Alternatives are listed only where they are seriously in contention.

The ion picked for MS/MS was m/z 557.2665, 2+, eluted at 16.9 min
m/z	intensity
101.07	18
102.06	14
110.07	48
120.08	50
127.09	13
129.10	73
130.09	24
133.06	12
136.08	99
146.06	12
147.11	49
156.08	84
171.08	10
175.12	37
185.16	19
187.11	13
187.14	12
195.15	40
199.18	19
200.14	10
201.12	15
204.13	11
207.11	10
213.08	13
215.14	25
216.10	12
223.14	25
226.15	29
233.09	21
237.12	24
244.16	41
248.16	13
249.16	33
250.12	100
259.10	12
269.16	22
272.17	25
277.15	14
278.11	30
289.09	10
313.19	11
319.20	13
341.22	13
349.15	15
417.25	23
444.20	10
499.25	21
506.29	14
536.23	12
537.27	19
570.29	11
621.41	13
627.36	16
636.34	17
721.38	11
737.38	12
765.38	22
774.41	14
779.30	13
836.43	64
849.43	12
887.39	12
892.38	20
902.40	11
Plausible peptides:
1. NYAEVSMATK | 99%
Modified residues: none
Monoisotopic mass: 1112.5172 Da
Precursor mass error: +1.1 ppm
Explained intensity: 32%
Bonds covered: 7 of 9
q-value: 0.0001
Precursor neutral mass: 1112.518 Da
Fragment annotation: immonium E 102.06 | y1-H2O 129.10 | y1-NH3 130.09 | immonium Y 136.08 | y1 147.11 | y2 248.16 | a2 250.12 | b2 278.11 | y3 319.20 | b3 349.15 | y5 537.27 | y6 636.34 | y7 765.38

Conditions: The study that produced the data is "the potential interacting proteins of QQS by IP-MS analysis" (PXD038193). The sample material stems from Arabidopsis thaliana. Sample conditions: material: anthers; time: flower stage 12-15; genotype: QQS overexpression (35S:QQS-Flag); extract: anti-FLAG immunoprecipitation. Protease used: trypsin. Note that the data were acquired on LTQ with HCD fragmentation.